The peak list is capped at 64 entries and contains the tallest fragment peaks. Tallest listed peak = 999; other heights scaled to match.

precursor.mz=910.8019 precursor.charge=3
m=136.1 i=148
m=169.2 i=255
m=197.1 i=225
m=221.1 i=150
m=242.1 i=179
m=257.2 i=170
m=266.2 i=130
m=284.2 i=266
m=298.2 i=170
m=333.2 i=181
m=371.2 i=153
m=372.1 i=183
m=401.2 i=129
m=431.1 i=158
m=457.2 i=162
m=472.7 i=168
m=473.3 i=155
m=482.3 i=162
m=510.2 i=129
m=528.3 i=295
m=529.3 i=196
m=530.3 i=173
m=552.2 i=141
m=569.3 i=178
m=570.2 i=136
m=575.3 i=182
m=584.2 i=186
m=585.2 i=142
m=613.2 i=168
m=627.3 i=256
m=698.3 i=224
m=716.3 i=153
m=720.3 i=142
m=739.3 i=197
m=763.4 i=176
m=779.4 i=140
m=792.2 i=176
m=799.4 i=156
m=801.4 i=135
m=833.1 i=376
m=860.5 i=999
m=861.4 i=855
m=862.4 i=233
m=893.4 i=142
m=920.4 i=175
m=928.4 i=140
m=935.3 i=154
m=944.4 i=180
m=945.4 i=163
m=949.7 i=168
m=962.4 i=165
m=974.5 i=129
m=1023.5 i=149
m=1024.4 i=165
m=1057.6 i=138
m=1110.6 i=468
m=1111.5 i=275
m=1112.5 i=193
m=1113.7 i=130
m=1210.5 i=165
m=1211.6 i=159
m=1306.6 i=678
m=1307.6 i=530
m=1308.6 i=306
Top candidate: LQQQAEYTITFTPVSYPSTLEVSK
P(correct): 99%
Also possible: none in contention
Mods: none
Theoretical neutral mass: 2729.3800 Da
Explained intensity: 34%
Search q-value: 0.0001
Protein match: Gas vesicle synthesis GvpLGvpF (Tery_2340, Q112L4)
Position in protein: 107-130
Protein's organism: Trichodesmium erythraeum
Stretches of unproven order: L1-Q2, Q3-A5, Y7-T8, I9-T12, P13-V14, S18-T19, L20-E21, V22-K24
Fragment assignments:
y8	860.5
y12	1306.6
y12 M+1	1307.6
y10	1110.6
y10 M+1	1111.5
b6	698.3
y5	575.3
y3	333.2
b8-H2O	944.4
b2	242.1
b5	569.3
y7	763.4
b8	962.4
y9	1023.5
Y immonium	136.1
b9-H2O	1057.6

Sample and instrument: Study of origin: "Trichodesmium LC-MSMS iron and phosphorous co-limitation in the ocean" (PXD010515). The biological material was derived from Trichodesmium erythraeum IMS101. Conditions of this sample: strain: IMS101. Cleavage enzyme: trypsin. MS instrument: Orbitrap Fusion. MS2 resolution: low (0.5 m/z tolerance).